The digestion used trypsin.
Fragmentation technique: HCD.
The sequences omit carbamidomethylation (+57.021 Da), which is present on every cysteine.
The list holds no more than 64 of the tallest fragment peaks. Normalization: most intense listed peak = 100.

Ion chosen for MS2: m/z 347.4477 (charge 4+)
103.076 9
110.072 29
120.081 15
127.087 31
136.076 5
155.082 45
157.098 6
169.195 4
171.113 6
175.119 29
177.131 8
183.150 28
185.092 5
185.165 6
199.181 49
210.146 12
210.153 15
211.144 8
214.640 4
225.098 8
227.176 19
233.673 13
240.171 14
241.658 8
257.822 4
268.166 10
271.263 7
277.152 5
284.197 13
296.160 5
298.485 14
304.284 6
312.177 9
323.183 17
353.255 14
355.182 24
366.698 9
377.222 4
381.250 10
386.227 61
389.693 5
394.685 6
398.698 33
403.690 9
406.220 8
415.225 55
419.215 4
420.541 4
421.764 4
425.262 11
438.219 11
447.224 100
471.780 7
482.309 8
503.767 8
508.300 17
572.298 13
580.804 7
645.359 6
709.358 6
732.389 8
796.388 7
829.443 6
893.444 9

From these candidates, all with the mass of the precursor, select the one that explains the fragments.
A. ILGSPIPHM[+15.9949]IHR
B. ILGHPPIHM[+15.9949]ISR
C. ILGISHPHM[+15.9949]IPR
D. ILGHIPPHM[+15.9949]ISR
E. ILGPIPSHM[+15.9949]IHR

Best fit: E

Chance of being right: 0.99
Matched peaks: y1 at 175.12, y2 at 312.18, y3 at 425.26, y4 at 572.30, y5 at 709.36, y5 2+ at 355.18, y6 at 796.39, y6 2+ at 398.70, y7 at 893.44, y7 2+ at 447.22, y7 3+ at 298.49, y8 2+ at 503.77, y10 2+ at 580.80, b2 at 227.18, b3 at 284.20, b4 at 381.25, y4-CH4SO at 508.30, y5-CH4SO at 645.36, y5-CH4SO 2+ at 323.18, y6-CH4SO at 732.39, y6-CH4SO 2+ at 366.70, y6-H2O 2+ at 389.69, y7-CH4SO at 829.44, y7-CH4SO 2+ at 415.23, y7-H2O 2+ at 438.22, a2 at 199.18, a4 at 353.26, int. GP-CO at 127.09, int. GP at 155.08, int. PS-CO at 157.10, int. LG at 171.11, int. PI-CO at 183.15, int. PS at 185.09, int. PI at 211.14, int. SH at 225.10, int. LGP at 268.17, Imm-H at 110.07